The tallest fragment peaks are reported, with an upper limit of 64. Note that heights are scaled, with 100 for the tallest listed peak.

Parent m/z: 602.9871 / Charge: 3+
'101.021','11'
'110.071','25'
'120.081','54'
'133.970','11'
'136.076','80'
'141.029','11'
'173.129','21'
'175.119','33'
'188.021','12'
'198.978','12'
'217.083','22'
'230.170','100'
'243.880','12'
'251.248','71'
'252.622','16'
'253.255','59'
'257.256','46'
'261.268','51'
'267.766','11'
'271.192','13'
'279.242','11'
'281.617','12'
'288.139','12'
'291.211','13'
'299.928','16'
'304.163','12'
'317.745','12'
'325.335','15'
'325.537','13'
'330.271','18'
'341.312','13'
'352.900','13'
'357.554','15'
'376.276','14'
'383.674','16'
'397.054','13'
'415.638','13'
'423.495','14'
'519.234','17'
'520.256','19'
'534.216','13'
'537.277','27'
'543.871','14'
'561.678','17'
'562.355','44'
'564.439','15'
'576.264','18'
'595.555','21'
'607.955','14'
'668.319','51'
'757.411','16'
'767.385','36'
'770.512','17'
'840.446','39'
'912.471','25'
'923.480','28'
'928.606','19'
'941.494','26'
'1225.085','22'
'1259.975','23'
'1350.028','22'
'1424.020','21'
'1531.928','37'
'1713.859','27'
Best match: K(+229.16)FGYDTVVMGASFR (prob. 0.95)
Calculated mass: 1805.9337 Da
Error: +3.2 ppm
Backbone bonds with an ion: 7 of 13
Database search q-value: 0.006
Protein match: Transaldolase (MGAL_10B014335, A0A8B6FQW6)
Protein positions: 225-238
Protein's organism: Mytilus galloprovincialis
Measured neutral mass: 1805.939 Da
Order taken from the database: K1-G3, Y4-D5, G10-F13
Fragment annotation: 120.081 imm. F, 136.076 imm. Y, 175.119 y1, 230.170 intact tag, 288.139 internal-VMG, 330.271 a1, 520.256 y5-17, 537.277 y5, 562.355 b3, 668.319 y6, 767.385 y7, 840.446 b5, 923.480 b6-18, 941.494 b6

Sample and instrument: This one is from Mytilus galloprovincialis. Sample conditions: run type: fraction series; material: hemocytes; tmt mix: 5 control and 5 Vibrio splendidus infected pools; fraction: high pH fraction 7. The peptides result from digestion with trypsin. Instrument = LTQ Orbitrap Elite.